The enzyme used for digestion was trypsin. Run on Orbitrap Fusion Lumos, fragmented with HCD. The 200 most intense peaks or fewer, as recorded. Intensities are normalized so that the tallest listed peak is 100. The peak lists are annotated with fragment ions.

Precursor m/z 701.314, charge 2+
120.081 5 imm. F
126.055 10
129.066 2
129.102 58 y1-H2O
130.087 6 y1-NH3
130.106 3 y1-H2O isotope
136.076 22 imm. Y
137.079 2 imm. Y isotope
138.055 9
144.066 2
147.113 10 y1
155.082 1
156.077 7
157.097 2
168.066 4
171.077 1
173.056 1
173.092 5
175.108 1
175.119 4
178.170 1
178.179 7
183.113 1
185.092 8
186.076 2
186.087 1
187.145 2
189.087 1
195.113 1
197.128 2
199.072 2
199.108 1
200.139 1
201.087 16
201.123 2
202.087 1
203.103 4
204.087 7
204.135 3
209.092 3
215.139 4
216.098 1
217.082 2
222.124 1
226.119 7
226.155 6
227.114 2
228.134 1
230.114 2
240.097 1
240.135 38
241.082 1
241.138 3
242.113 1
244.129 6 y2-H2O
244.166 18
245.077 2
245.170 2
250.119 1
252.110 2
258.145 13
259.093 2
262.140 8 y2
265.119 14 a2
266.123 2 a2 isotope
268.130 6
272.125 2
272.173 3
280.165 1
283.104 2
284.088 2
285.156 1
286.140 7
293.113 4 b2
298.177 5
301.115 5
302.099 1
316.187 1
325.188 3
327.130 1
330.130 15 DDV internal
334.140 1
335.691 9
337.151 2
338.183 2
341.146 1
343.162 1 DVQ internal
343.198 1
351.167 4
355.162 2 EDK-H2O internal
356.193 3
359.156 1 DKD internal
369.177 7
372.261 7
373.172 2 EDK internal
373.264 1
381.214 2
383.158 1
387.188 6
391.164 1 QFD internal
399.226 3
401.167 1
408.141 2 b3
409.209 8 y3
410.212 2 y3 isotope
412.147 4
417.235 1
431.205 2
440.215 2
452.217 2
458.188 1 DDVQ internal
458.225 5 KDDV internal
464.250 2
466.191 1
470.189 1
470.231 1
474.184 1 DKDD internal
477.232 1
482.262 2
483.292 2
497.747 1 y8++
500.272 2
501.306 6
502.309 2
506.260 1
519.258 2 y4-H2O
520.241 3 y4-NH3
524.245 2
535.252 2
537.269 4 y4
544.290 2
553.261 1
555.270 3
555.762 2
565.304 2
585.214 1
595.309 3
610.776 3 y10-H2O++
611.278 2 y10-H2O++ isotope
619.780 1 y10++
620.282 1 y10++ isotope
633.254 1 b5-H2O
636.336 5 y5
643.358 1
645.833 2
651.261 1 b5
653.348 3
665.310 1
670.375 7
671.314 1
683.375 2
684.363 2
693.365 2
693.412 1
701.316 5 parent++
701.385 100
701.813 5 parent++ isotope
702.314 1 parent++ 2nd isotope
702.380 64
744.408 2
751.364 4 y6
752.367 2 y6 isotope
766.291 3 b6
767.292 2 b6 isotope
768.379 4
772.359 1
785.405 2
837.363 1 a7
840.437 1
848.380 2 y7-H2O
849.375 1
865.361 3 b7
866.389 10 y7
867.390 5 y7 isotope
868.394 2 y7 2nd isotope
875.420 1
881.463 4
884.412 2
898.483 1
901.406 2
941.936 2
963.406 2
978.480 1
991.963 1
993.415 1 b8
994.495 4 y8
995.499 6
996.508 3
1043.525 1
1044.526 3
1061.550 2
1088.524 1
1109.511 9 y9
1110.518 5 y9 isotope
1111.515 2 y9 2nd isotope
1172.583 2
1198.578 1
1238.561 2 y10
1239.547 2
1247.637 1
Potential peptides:
1. YEDKDDVQFDK - 0.99
Modified residues: none
Intensity explained: 31%
Bond coverage: 10 of 10
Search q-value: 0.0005
Neutral mass: 1400.613 Da
Cleavage: one end was not made by the enzyme